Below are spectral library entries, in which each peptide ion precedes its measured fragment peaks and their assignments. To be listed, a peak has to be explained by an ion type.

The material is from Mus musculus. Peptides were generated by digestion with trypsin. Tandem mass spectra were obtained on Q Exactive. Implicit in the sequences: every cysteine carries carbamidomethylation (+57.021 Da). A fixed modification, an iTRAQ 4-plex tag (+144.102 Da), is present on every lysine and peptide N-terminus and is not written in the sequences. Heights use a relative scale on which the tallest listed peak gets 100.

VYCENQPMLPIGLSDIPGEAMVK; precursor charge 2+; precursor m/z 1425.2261
* 145.109  21 = whole tag
* 216.182  6 = a1
* 244.177  25 = b1
* 268.165  11 = PIG internal
* 284.124  16 = PGE internal
* 291.215  42 = y1
* 324.100  7 = YC internal
* 355.161  24 = PGEA internal
* 381.250  8 = LPIG internal
* 390.283  33 = y2
* 407.242  18 = b2
* 486.201  14 = PGEAM internal
* 521.323  21 = y3
* 539.274  12 = a3
* 567.184  7 = YCEN internal
* 567.273  30 = b3
* 583.308  18 = PIGLSD internal
* 585.271  7 = PGEAMV internal
* 592.361  22 = y4
* 668.322  6 = a4
* 696.315  32 = b4
* 721.409  6 = y5
* 810.357  44 = b5
* 857.465  9 = y7-H2O
* 875.478  100 = y7
* 910.423  8 = a6
* 938.414  70 = b6
* 988.561  15 = y8
* 1035.465  8 = b7
* 1166.503  8 = b8
How sure: 0.99